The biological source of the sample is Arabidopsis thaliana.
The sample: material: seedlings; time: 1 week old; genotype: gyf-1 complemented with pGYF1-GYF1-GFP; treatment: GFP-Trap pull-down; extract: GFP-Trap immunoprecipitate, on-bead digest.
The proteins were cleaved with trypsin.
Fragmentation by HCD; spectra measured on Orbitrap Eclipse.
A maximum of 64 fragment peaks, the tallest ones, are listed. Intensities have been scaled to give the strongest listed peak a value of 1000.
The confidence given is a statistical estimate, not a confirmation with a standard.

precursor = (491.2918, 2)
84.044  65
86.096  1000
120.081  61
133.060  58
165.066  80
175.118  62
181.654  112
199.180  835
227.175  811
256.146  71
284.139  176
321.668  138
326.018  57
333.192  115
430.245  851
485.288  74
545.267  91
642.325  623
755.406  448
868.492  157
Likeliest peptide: LLLPDPWK
ID confidence: 99%
Other candidates: none found
Calculated monoisotopic mass: 980.5695 Da
Precursor error: -0.5 ppm
Cleavages seen: 6 of 7
Stretches of unproven order: W7-K8
Peaks accounted for:
84.044  65 "?"
86.096  1000 "Imm-L/I"
120.081  61 "?"
133.060  58 "?"
165.066  80 "?"
175.118  62 "?"
181.654  112 "?"
199.180  835 "a2"
227.175  811 "b2"
256.146  71 "internal-PW-CO"
284.139  176 "internal-PW"
321.668  138 "y5²⁺"
326.018  57 "?"
333.192  115 "y2"
430.245  851 "y3"
485.288  74 "?"
545.267  91 "y4"
642.325  623 "y5"
755.406  448 "y6"
868.492  157 "y7"